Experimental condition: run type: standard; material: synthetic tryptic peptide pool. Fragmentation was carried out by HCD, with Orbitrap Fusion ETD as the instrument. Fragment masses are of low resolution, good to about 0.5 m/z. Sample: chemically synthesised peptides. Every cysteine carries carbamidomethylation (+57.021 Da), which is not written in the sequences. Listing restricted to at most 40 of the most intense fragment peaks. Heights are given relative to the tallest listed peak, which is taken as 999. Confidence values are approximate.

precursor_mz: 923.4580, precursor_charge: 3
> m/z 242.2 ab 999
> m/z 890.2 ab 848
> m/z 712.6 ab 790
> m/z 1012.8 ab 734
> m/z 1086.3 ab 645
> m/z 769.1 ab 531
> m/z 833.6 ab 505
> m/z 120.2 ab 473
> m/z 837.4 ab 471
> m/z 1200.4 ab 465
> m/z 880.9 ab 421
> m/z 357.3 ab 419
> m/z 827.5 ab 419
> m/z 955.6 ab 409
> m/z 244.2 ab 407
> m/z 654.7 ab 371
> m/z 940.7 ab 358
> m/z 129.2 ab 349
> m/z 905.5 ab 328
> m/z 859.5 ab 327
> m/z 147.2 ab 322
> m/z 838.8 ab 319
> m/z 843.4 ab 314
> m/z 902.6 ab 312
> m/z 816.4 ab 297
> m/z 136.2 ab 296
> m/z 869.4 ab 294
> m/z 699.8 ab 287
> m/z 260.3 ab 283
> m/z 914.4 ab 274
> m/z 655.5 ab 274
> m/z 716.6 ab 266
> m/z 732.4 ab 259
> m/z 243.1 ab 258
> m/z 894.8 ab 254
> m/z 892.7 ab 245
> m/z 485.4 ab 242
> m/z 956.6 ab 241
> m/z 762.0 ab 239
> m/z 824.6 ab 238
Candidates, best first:
1. GALQDLM[+15.9949]NMLELDSSGHLDGPGGAILK - 85%
2. GALQDLMNM[+15.9949]LELDSSGHLDGPGGAILK - 15%
The site of the modification is ambiguous.
Mods: oxidation on M7
Mass error: +0.0 ppm
Intensity explained: 56%
Backbone bonds with an ion: 14 of 26
Neutral mass: 2767.352 Da
Stretches of unproven order: G1-L3, L12-H17, G20-I25
Explained peaks under the best match: 129.2 b2 or y1-18 | 147.2 y1 | 242.2 b3 | 260.3 y2 | 485.4 b5 | 712.6 y8 | 769.1 y16(2+) | 824.6 y17-18(2+) | 827.5 y9 | 833.6 y17(2+) | 843.4 y24(3+) | 859.5 b8 | 890.2 y18(2+) | 940.7 y10 | 955.6 y19(2+) | 1012.8 y20(2+) | 1086.3 y21(2+) | 1200.4 y23(2+)